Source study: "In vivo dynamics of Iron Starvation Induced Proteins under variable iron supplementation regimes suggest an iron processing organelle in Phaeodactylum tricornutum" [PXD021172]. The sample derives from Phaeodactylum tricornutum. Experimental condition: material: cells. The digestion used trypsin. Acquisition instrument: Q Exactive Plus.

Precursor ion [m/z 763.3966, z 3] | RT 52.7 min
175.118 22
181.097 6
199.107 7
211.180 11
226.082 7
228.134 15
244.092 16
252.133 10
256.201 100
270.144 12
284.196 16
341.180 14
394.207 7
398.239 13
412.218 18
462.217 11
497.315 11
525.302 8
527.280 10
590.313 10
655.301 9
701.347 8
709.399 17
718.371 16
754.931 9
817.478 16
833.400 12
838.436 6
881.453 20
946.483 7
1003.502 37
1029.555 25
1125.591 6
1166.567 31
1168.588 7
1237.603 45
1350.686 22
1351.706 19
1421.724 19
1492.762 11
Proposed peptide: (cam)-IINEPTAAAIAYGLDQKGEEK, leaning
Precursor neutral mass: 2287.168 Da
Annotated peaks:
| m/z | ion |
|---|---|
| 462.217 | y4 |
| 590.313 | y5 |
| 718.371 | y6 |
| 833.400 | y7 |
| 946.483 | y8 |
| 1003.502 | y9 |
| 1166.567 | y10 |
| 1237.603 | y11 |
| 1350.686 | y12 |
| 1421.724 | y13 |
| 1492.762 | y14 |
| 881.453 | y17(2+) |
| 284.196 | b2 |
| 398.239 | b3 |
| 527.280 | b4 |
| 701.347 | y6-NH3 |
| 256.201 | a2 |
| 181.097 | int(PT-H2O) |
| 199.107 | int(PT) |
| 226.082 | int(NE-H2O) |
| 228.134 | int(IN) |
| 244.092 | int(NE) |
| 252.133 | int(PTA-H2O) |
| 270.144 | int(PTA) |
| 341.180 | int(PTAA) |
| 412.218 | int(PTAAA) |
| 525.302 | int(PTAAAI) |